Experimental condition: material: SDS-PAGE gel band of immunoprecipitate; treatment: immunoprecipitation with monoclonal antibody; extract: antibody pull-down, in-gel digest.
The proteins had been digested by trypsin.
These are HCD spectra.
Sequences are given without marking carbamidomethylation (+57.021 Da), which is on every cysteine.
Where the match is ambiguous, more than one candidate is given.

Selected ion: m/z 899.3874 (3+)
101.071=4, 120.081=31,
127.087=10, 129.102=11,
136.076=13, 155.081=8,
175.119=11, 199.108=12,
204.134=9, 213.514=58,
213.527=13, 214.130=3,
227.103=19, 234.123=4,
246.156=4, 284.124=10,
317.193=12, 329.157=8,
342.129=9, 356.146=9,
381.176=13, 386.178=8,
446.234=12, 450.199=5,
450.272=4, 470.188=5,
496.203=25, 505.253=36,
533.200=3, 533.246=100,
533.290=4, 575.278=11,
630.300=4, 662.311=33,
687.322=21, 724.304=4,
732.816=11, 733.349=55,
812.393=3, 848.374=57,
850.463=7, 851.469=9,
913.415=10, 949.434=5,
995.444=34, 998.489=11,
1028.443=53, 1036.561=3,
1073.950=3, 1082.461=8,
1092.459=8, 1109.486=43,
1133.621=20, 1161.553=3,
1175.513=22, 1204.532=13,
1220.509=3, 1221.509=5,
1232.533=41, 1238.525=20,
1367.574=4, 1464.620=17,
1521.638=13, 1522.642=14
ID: GRDGFPGPEDFGPEENFDASEEAAR
Posterior probability: 0.99
Chemical formula: C115H162N32O44
Monoisotopic mass: 2695.1423 Da
Error: -0.7 ppm
Protein's organism: Homo sapiens
Stretches of unproven order: G1-R2, P8-E9
Peak annotations:
533.25 b5
848.37 y8
733.35 y7
1028.44 b10
1109.49 y10
1232.53 b12
505.25 a5
995.44 y9
662.31 y6
120.08 F immonium
496.20 int(PGPED)
1175.51 b11
687.32 b7
1238.53 y11
227.10 int(PE)
1464.62 y13
1522.64 y14 M+1
1521.64 y14
381.18 int(PGPE)
1204.53 a12
317.19 y3
199.11 int(PE-CO)
446.23 y4
732.82 y13++
175.12 y1
575.28 y5
913.42 b9
284.12 int(GPE)
127.09 int(PG-CO)
356.15 int(PEE)
342.13 int(PED)
155.08 int(PG)
1082.46 y20++
329.16 b3
1092.46 y10-NH3
386.18 b4
1221.51 y11-NH3
470.19 int(PEEN)
724.30 y13-NH3++
630.30 b6
246.16 y2
1367.57 y12
1220.51 y11-H2O
214.13 b2
1073.95 y20-NH3++